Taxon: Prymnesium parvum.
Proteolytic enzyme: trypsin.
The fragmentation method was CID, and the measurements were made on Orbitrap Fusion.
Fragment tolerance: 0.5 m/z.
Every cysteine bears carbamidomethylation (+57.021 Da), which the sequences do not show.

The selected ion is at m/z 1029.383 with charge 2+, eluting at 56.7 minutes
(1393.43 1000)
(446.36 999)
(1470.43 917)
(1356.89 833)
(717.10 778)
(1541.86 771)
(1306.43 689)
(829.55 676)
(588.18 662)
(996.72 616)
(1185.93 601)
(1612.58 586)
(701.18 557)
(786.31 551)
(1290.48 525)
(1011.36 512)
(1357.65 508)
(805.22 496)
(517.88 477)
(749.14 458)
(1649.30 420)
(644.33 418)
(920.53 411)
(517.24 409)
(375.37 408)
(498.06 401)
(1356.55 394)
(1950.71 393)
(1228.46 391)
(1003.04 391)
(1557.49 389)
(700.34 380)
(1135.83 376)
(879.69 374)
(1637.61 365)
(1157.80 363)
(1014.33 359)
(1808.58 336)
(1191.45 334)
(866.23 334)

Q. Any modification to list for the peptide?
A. No, none to report.

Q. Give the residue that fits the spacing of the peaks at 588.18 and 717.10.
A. Between the peaks lies a gap of 128.92, matching glutamate (E), for which the residue mass is 129.04.

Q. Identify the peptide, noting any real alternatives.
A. SFADDESDDDDEEAAAEAR [0.99]

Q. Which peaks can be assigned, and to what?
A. y3 (375.37); y4 (446.36); y5 (517.24); y6 (588.18); y7 (717.10); y11 (1191.45); y12 (1306.43); y13 (1393.43); b13 (1470.43); b15 (1612.58); y15 (1637.61)

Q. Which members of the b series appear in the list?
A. b13 and b15.